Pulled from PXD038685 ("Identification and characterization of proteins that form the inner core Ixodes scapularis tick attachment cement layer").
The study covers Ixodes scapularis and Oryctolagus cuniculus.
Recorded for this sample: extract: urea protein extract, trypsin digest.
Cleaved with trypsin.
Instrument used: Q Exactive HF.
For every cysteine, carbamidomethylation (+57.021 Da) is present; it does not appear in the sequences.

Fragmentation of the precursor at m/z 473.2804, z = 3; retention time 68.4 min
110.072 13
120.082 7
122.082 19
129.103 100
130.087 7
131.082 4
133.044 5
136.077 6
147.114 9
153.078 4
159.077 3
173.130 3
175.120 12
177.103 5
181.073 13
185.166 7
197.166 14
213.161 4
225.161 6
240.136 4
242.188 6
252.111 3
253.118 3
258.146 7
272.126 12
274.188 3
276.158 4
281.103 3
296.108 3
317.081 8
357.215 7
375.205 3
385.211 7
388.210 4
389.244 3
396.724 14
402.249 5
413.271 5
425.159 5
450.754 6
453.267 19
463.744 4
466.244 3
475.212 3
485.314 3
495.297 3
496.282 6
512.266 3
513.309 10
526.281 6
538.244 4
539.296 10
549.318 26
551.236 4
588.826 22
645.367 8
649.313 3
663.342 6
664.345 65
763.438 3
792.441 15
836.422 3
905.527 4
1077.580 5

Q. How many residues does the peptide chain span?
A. 12 amino acid residues.

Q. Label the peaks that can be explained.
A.
mz,ion
175.120,y1
274.188,y2
402.249,y3
549.318,y4
664.345,y5
792.441,y6
396.724,y6^2
905.527,y7
453.267,y7^2
1077.580,y9
539.296,y9^2
588.826,y10^2
645.367,y11^2
242.188,b2
513.309,b5
388.210,y6-17^2
225.161,b2-17
495.297,b5-18
496.282,b5-17
485.314,a5
185.166,internal-IV-28
213.161,internal-IV
272.126,internal-VGD
357.215,internal-DIK
375.205,internal-FQV
385.211,internal-IVGD
120.082,F immonium

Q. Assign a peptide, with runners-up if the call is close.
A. KIVGDIKDFQVR (secure)

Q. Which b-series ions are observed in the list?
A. b2 and b5.